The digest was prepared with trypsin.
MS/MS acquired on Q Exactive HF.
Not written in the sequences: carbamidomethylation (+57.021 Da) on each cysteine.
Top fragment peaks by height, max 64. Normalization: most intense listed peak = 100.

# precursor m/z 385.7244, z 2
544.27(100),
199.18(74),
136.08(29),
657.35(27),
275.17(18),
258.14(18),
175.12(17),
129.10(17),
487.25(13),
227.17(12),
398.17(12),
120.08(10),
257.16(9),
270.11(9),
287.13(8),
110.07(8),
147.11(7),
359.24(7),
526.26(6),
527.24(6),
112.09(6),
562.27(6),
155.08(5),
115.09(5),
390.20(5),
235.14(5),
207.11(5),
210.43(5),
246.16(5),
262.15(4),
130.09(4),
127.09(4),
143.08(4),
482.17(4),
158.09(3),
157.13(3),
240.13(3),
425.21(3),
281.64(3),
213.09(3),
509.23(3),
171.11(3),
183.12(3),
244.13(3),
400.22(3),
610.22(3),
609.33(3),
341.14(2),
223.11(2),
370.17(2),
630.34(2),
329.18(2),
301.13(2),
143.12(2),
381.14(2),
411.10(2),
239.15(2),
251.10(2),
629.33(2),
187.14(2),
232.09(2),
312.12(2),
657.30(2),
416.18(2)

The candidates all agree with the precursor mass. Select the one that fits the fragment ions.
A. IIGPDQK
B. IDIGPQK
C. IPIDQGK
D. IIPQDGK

(A)

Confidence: 98%
Fragment matches: 544.27 y5+, 199.18 a2+, 657.35 y6+, 275.17 y2+, 258.14 y2-NH3+, 129.10 y1-H2O+, 487.25 y4+, 227.17 b2+, 398.17 internal-GPDQ, 257.16 y2-H2O+, 270.11 internal-GPD, 147.11 y1+, 526.26 y5-H2O+, 527.24 y5-NH3+, 155.08 internal-GP, 390.20 y3+, 130.09 y1-NH3+, 127.09 internal-GP-CO, 213.09 internal-PD, 171.11 internal-IG, 244.13 y4++, 341.14 internal-PDQ, 329.18 y6++, 143.12 internal-IG-CO